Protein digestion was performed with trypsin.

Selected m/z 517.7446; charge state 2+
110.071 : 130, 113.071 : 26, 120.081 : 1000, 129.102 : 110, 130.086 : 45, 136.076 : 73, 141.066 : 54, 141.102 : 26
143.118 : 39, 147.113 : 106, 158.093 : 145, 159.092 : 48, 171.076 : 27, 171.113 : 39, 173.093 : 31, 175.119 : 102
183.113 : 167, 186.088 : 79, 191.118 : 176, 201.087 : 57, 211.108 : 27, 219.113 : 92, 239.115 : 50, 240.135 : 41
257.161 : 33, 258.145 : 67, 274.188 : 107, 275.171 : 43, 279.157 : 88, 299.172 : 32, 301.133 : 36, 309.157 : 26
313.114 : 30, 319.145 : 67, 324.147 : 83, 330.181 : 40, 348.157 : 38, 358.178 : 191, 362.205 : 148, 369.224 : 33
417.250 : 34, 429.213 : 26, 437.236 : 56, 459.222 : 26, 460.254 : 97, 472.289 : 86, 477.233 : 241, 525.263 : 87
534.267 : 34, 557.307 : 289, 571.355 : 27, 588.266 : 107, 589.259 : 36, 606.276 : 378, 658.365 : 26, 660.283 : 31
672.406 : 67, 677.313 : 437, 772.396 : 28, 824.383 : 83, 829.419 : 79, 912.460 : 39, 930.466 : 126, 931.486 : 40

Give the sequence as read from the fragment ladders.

The neutral mass calculated from the precursor m/z 517.7446 and charge 2+ is 1033.475 Da.

Reading the y ions from the C-terminus, with water plus a proton (19.018) as the start:
y1 147.113: +128.095 = K
y2 275.171: +128.058 = Q
y3 362.205: +87.034 = S
y4 477.233: +115.028 = D
y5 606.276: +129.043 = E
y6 677.313: +71.037 = A
y7 824.383: +147.070 = F
From the final y ion to the whole peptide (MH+): 210.10 = residues left unassigned

b series read N-terminus first; origin at a proton (1.007):
b 211.108: +210.101 = residues left unassigned
b 358.178: +147.070 = F
b 429.213: +71.035 = A

Partial sequence: <210.101>FAEDSQK.

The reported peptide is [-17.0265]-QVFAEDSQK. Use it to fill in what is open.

- [-17.0265]-QV: calculated 210.100, observed 210.101
Its calculated mass is 1033.472 Da, and the precursor gives 1033.475.

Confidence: near certain, 99%
Identified fragments: immonium F 120.081 | y6 677.313 | y5 606.276 | y4 477.233 | b3 358.178 | internal FA-CO 191.118 | a2 183.113 | y3 362.205 | y1-H2O 129.102 | y5-H2O 588.266 | y1 147.113 | internal FA 219.113 | y7 824.383 | y2-NH3 258.145 | internal AE 201.087 | y1-NH3 130.086 | y2 275.171 | a3 330.181 | internal FAE 348.157 | y2-H2O 257.161 | y6-NH3 660.283 | internal AE-CO 173.093 | b2 211.108 | b4 429.213 | y4-H2O 459.222